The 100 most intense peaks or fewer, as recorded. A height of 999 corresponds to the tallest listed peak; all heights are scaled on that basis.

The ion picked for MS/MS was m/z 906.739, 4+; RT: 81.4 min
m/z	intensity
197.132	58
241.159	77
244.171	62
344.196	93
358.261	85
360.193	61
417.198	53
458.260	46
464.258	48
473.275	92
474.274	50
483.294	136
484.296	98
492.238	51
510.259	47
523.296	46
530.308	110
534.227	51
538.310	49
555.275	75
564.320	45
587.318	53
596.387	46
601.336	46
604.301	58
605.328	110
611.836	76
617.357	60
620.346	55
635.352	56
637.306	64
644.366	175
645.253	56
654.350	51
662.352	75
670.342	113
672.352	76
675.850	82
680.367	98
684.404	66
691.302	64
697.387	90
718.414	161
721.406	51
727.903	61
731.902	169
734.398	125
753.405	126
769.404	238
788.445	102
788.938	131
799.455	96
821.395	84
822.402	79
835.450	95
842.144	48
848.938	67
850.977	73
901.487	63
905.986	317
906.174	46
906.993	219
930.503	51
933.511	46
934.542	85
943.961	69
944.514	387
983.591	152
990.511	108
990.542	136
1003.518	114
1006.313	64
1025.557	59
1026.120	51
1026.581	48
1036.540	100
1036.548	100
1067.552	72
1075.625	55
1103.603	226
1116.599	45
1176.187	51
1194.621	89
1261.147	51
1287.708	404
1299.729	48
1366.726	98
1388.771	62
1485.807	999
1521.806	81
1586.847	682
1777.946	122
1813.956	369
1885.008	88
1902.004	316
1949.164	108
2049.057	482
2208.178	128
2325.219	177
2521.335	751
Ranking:
- LAATTFISQGIPVYLFSDITPTPFVPYTVSHLK (fairly confident, 90%)
Mods: none; Chemical formula: C174H263N37O47; Calculated monoisotopic mass: 3622.9327 Da; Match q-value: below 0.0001; Protein's organism: Bos taurus; Order taken from the database: L1-T5, S8-Q9, P12-V13, Y14-L15, S17-I19, P23-V25, P26-Y27, T28-K33
Marked peaks: 1485.807 is y13 | 2521.335 is y22 | 1586.847 is y14 | 2049.057 is y18 | 1287.708 is y11 | 944.514 is y8 | 1902.004 is y17 | 1103.603 is b11 | 2325.219 is y20 | 644.366 is y11 2+ | 718.414 is b7 | 734.398 is y13-H2O 2+ | 605.328 is b6 | 990.511 is b10 | 344.196 is int PFV | 473.275 is int IPVY | 684.404 is y6 | 1388.771 is y12 | 360.193 is int PVY | 635.352 is y11-H2O 2+ | 620.346 is int PVYLF | 587.318 is b6-H2O | 417.198 is int SDIT | 464.258 is y8-NH3 2+ | 1299.729 is b13 | 458.260 is b5 | 933.511 is b9

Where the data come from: Sample source (organism): Bos taurus. Recorded for this sample: material: feces; setting: rewilded free-ranging herd, forest and coastal foraging; extract: microbial cell protein, in-gel tryptic digest. The peptides result from digestion with trypsin. Recorded on timsTOF Pro.